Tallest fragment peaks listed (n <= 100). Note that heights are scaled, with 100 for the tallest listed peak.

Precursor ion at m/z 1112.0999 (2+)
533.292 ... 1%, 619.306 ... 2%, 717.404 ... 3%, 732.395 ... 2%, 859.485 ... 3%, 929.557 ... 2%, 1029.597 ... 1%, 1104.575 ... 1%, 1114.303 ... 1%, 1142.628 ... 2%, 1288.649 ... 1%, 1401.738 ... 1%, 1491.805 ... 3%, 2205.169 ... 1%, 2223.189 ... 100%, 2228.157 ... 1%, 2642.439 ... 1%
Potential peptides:
- TEFQLLYVYHLVGPFLQR (90%)
PTMs: none; Formula: C108H159N25O26; Monoisotopic mass: 2222.1888 Da; Error: -1.6 ppm; Explained intensity: 90%; Cleavages seen: 5 of 17; From protein: Mediator of RNA polymerase II transcription subunit 23 (Med23, Q80YQ2); Position in protein: 1241-1258; Taxon: Mus musculus; Residues the ladder does not order: T1-Q4, Y7-H10, L11-V12, G13-R18
Peak assignments: 619.306 (b5), 717.404 (y6), 732.395 (b6), 859.485 (y14²⁺), 929.557 (y8), 1491.805 (y12), 2223.189 (parent)

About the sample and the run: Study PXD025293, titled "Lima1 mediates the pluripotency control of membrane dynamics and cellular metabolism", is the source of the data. Sample species: Mus musculus. The sample: treatment: proximity-dependent biotinylation of Lima1 interactors; extract: anti-biotin antibody enrichment of biotinylated peptides. The enzyme used for digestion was trypsin. What were the spectra measured on? timsTOF Pro. Charge deconvolution was applied to those fragments whose charge was readable.